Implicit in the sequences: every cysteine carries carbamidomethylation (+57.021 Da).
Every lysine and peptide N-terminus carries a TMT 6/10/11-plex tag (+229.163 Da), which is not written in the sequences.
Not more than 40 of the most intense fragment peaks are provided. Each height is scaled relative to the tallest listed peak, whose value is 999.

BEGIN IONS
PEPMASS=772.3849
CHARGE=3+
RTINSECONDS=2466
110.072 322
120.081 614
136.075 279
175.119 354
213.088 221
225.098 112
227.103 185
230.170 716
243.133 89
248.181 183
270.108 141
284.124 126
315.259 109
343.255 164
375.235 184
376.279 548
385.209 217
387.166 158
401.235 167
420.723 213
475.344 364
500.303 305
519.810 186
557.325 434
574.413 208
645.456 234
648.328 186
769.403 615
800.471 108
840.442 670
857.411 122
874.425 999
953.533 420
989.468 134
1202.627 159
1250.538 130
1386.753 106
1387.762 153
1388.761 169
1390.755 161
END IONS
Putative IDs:
* GNVGPDALIEMDPEASDLSR, secure
Molecular formula: C94[13C]4H160N25[15N]O36S
Matched intensity: 53%
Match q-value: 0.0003
From protein: Cartilage acidic protein 1 (CRTAC1, Q9NQ79)
Residues: 201-220
Species: Homo sapiens
Precursor neutral mass: 2314.133 Da
Fragment ions: {"y(8)": 874.425, "tag ion": 230.170, "b(7)": 840.442, "b(6)": 769.403, "b(4)": 557.325, "b(8)": 953.533, "y(1)": 175.119, "b(3)": 500.303, "internal-PD": 213.088, "y(6)": 648.328, "internal-PE": 227.103, "y(3)": 375.235, "b(2)": 401.235, "internal-GPD": 270.108, "internal-PDA": 284.124, "internal-IE": 243.133}

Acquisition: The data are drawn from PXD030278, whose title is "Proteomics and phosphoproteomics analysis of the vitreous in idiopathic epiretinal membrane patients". Source organism: Homo sapiens. The sample: material: vitreous humor. The protease used was trypsin. Note that the data were acquired on Orbitrap Exploris 480 with HCD fragmentation.